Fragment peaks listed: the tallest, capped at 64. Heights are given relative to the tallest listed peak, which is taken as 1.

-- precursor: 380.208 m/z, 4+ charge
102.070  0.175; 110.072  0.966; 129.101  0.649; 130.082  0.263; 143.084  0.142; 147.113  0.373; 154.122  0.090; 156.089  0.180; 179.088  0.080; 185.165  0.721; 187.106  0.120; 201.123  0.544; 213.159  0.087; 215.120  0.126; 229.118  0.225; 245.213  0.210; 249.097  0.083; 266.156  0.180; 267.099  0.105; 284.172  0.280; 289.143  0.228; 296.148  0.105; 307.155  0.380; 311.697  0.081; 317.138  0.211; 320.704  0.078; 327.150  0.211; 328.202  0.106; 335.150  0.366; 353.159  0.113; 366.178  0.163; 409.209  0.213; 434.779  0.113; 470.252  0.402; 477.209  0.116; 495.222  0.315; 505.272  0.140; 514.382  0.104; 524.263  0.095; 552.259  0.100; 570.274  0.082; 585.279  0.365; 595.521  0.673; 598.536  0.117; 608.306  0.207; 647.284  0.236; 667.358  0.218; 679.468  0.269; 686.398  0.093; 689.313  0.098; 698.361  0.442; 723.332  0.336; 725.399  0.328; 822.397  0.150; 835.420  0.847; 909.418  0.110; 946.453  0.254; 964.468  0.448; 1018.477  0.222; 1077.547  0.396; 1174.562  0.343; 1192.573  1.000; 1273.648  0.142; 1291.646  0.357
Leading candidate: ILVDLEHLDWHK
Confidence in the match: 99%
Elemental formula: C71H108N18O19; Theoretical neutral mass: 1516.8038 Da; Intensity explained: 56%; Neutral mass: 1516.803 Da; Order not fixed by the main ion series: none
Annotated peaks: y1 at 147.113; y2 at 284.172; y3 at 470.252; y4 at 585.279; y5 at 698.361; y6 at 835.420; y7 at 964.468; y8 at 1077.547; y9 at 1192.573; y10 at 1291.646; y1-H2O at 129.101; y6-H2O++ at 409.209; y7-H2O at 946.453; y9-H2O at 1174.562; internal LV-CO at 185.165; internal DL-CO at 201.123; internal LV at 213.159; internal DL at 229.118; internal HLD at 366.178; internal DLEH at 495.222; internal HLDW at 552.259; immonium H at 110.072

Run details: The peptides come from proteins digested with trypsin.